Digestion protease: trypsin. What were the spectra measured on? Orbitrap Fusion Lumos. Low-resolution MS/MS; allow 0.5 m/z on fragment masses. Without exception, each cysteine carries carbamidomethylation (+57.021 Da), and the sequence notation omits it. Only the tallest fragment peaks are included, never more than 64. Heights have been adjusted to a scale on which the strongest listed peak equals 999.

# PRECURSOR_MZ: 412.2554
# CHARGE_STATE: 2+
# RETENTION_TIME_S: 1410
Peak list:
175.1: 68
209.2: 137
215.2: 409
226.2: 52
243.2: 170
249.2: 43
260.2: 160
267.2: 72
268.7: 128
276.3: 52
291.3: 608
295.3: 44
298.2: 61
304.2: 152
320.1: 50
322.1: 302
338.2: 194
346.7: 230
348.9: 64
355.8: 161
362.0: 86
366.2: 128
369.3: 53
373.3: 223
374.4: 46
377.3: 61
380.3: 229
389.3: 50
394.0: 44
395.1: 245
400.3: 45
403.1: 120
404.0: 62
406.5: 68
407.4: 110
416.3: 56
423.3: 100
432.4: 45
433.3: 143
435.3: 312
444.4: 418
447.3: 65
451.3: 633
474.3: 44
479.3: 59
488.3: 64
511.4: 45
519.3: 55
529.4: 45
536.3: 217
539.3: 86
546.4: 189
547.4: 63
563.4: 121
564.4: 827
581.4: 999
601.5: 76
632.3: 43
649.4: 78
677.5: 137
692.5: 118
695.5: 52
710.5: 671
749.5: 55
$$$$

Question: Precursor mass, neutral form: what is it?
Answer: 822.496 Da [(m/z − 1.00728) × 2].

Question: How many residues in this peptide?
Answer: 7 residues in total.

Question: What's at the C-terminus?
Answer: The residue is lysine (K).

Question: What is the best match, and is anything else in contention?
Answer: LEHALIK, probability 99%

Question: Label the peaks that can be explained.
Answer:
a2	215.2
b2	243.2
y2	260.2
y5(2+)	291.3
y6(2+)	355.8
y3	373.3
y3 13C	374.4
b3	380.3
a4	423.3
b4-H2O	433.3
y4	444.4
b4	451.3
a5	536.3
b5-H2O	546.4
b5-H2O 13C	547.4
b5	564.4
y5	581.4
b6	677.5
y6-H2O	692.5
y6	710.5

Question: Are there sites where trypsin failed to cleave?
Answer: Missed sites: 0.

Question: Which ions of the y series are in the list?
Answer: y2, y3, y4, y5 and y6.

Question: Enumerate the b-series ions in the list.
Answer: b2, b3, b4, b5 and b6.

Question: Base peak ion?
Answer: Ion: y5. m/z: 581.4. Corresponds to the last 5 residues (HALIK), charge 1+.